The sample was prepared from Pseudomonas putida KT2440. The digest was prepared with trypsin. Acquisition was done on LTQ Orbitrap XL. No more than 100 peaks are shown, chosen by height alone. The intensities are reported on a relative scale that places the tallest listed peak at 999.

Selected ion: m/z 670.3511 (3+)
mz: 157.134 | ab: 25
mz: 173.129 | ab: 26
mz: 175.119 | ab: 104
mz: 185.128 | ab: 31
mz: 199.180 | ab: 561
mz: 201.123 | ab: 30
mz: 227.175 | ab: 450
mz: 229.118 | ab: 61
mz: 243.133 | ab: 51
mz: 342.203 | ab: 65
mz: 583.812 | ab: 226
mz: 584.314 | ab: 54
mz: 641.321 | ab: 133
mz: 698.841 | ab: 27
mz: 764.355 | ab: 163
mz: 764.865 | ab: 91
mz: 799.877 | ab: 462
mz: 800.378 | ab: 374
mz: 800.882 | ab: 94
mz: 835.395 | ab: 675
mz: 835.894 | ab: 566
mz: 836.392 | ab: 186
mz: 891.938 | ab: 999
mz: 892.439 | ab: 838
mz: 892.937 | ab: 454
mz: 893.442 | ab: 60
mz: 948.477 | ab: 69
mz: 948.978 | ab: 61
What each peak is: y1 175.119; y9^2 583.812; y10^2 641.321; y11^2 698.841; y12^2 764.355; y13^2 799.877; y14^2 835.395; y15^2 891.938; y16^2 948.477; b2 227.175; a2 199.180; int(LA-CO) 157.134; int(SL-CO) 173.129; int(LA) 185.128; int(SL) 201.123; int(LE) 243.133; y9^2 isotope 584.314; y13^2 isotope 800.378; y13^2 2nd isotope 800.882; y14^2 isotope 835.894; y14^2 2nd isotope 836.392; y15^2 isotope 892.439; y15^2 2nd isotope 892.937; y15^2 3rd isotope 893.442; y16^2 isotope 948.978
Top candidate: ILLAAMDDTSLREYLER, probability 99%
Modified residues: none
Chemical formula: C87H145N23O29S
Matched intensity: 97%
Bond coverage: 9 of 16
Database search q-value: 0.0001
Protein: Transcription regulatory protein (Pca regulon) (pcaR, Q88N41)
Residues whose order the peaks leave open: T9-E16